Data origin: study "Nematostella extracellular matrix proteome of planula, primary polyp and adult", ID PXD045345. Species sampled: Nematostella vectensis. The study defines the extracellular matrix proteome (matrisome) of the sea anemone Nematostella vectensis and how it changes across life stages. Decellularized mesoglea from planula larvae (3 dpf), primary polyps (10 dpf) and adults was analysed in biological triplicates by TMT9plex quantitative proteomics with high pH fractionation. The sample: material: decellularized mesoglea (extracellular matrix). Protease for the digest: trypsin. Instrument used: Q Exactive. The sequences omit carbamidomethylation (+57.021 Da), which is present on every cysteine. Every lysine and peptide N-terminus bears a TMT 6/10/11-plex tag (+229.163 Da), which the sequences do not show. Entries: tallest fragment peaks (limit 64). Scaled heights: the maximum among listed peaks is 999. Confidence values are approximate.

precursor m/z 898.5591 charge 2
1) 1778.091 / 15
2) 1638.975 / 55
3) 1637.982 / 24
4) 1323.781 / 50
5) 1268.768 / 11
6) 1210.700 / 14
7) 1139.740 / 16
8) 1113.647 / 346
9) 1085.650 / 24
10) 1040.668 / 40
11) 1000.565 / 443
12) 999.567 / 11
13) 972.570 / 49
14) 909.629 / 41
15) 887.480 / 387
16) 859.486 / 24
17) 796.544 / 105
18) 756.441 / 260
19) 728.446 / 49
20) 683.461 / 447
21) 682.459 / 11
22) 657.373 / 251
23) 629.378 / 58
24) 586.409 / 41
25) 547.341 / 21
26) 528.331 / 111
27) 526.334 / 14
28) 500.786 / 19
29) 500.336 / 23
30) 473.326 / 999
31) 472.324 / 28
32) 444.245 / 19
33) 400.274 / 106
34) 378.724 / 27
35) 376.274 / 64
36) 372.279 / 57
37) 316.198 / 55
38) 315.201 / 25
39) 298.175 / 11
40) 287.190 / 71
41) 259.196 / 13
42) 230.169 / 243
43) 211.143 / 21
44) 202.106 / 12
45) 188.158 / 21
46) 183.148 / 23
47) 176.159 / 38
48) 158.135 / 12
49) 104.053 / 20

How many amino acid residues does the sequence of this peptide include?
Residues: 12.

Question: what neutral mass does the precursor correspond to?
Neutral mass: 1795.104 Da; formula: (m/z − 1.00728) × 2.

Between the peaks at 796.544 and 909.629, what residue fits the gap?
The observed gap, 113.085, agrees with the residue mass of leucine or isoleucine (L/I), 113.084.

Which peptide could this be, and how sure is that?
GLQEVMLLPLPK (almost certain, 99%)

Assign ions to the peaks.
376.274: y1 +K
473.326: y2 +P
586.409: y3 +L
683.461: y4 +P
796.544: y5 +L
909.629: y6 +L
1040.668: y7 +M
1139.740: y8 +V
1268.768: y9 +E
287.190: b1 +G
400.274: b2 +L
528.331: b3 +Q
657.373: b4 +E
756.441: b5 +V
887.480: b6 +M
1000.565: b7 +L
1113.647: b8 +L
1210.700: b9 +P
1323.781: b10 +L
259.196: a1
372.279: a2
500.336: a3
629.378: a4
728.446: a5
859.486: a6
972.570: a7
1085.650: a8
183.148: internal-LP-CO
211.143: internal-LP
104.053: immonium M
230.169: cleaved tag

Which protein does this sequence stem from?
DOMON domain-containing protein (NEMVEDRAFT_v1g208842, A7S9I0), residues 189 to 200 (not unique: other genes encoding it, 1).

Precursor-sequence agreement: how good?
Compared with the calculated m/z (898.5596), the error amounts to -0.6 ppm.

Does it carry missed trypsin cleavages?
No.